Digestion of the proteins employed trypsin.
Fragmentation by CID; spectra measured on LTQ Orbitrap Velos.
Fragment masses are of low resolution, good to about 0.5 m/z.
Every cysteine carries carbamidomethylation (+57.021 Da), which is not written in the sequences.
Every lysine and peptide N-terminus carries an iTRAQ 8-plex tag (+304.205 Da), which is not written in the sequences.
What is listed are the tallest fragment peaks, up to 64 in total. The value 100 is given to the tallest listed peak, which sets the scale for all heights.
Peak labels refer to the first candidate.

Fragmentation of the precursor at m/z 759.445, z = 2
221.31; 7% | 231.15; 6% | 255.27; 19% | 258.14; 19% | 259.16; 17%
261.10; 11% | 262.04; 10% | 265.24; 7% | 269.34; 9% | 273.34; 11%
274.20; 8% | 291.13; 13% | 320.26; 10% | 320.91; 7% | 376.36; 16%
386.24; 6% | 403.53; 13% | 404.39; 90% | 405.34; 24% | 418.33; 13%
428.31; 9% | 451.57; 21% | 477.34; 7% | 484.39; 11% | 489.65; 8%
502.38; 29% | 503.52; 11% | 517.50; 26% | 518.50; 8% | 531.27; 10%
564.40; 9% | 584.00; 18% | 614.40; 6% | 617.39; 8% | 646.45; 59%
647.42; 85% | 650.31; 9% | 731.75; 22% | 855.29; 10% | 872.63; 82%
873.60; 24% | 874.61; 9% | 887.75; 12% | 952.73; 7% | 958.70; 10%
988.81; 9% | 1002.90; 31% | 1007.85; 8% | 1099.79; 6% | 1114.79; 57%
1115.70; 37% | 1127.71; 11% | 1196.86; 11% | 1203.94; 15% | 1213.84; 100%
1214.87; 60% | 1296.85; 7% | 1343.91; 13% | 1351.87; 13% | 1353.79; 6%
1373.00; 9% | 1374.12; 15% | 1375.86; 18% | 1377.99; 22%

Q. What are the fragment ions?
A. 404.39 -> b1, 872.63 -> y7, 646.45 -> b3, 1114.79 -> y9, 502.38 -> y4, 517.50 -> b2, 873.60 -> y7 iso1, 405.34 -> b1 iso1, 731.75 -> a4, 376.36 -> a1, 403.53 -> y3, 1343.91 -> b9, 887.75 -> b5, 484.39 -> y4-H2O, 503.52 -> y4 iso1, 489.65 -> a2, 518.50 -> b2 iso1, 386.24 -> y3-NH3, 614.40 -> y5-NH3

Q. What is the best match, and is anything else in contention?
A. VLELQEVIDR
Est. probability: 99%